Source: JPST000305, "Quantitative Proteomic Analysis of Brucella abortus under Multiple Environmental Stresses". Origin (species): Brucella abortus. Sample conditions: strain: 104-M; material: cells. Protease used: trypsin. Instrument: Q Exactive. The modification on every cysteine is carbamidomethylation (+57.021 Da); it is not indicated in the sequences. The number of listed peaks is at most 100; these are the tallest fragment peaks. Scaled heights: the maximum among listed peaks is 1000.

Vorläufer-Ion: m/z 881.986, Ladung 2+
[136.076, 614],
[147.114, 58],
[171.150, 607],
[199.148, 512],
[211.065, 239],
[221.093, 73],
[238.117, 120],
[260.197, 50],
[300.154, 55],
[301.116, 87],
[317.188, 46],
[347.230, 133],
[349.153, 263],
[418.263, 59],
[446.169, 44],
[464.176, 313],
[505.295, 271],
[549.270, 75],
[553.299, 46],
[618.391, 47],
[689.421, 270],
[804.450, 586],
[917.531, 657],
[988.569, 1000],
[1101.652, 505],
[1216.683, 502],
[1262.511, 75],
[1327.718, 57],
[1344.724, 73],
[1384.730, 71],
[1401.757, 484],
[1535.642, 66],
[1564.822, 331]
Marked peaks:
- immonium Y, 136.076
- y1, 147.114
- a2, 171.150
- YG internal, 221.093
- y2, 260.197
- DLA internal, 300.154
- GQD internal, 301.116
- y3, 347.230
- YGQ internal, 349.153
- y4, 418.263
- YGQD internal, 464.176
- y5, 505.295
- y6, 618.391
- y7, 689.421
- y8, 804.450
- y9, 917.531
- y10, 988.569
- y11, 1101.652
- y12, 1216.683
- y13-NH3, 1327.718
- y13, 1344.724
- y14-NH3, 1384.730
- y14, 1401.757
- y15, 1564.822
Interpretation: VVYGQDLAIDALSASIK
Assignment confidence: high, 99%
Modified residues: none; Chemical formula: C79H131N19O26; Theoretical neutral mass: 1761.9513 Da; Share of listed intensity explained: 85%; Bonds covered: 15 of 16; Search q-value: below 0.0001; Protein: ClpA, ATP-dependent Clp protease, ATP-binding subunit ClpA (clpA, Q57CX0)